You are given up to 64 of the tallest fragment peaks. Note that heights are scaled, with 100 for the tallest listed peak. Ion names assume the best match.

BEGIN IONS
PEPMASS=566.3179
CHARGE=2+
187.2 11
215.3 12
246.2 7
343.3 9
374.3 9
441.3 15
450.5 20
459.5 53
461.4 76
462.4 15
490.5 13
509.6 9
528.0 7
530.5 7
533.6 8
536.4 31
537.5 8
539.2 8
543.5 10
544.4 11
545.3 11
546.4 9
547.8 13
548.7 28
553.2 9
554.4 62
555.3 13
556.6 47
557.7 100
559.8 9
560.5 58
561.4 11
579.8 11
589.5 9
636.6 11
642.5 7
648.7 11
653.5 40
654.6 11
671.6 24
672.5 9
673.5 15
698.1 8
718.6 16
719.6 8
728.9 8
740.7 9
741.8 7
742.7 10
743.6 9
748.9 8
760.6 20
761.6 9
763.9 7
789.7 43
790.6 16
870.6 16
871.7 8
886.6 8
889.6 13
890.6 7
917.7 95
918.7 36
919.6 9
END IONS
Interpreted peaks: {"y4": 490.5, "y5 +V": 589.5, "y6 +E": 718.6, "y7 +A": 789.7, "y8 +Q": 917.7, "y8^2": 459.5, "b2 +TI": 215.3, "b3 +Q": 343.3, "b5 +AE": 543.5, "b6 +V": 642.5, "a2": 187.2, "prec-H2O^2": 557.7, "y6+i": 719.6, "y7+i": 790.6, "y8+i": 918.7}
Peptide matches:
1) TIQAEVTELK (confidence 0.90)
Calculated monoisotopic mass: 1130.6183 Da
Precursor mass error: +2.6 ppm
Matched intensity: 36%
Backbone bonds with an ion: 5 of 9
Neutral mass: 1130.621 Da
Stretches of unproven order: T1-I2, T7-K10

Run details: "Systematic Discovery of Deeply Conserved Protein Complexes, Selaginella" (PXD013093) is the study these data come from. Biological source: Selaginella moellendorffii. Sample conditions: run type: fraction series; material: green tissue; extract: native protein extract, size exclusion chromatography; fraction: SEC fraction 23. Proteins were subjected to digestion with trypsin. Instrument: Orbitrap Fusion Lumos. Fragment masses are of low resolution, good to about 0.5 m/z.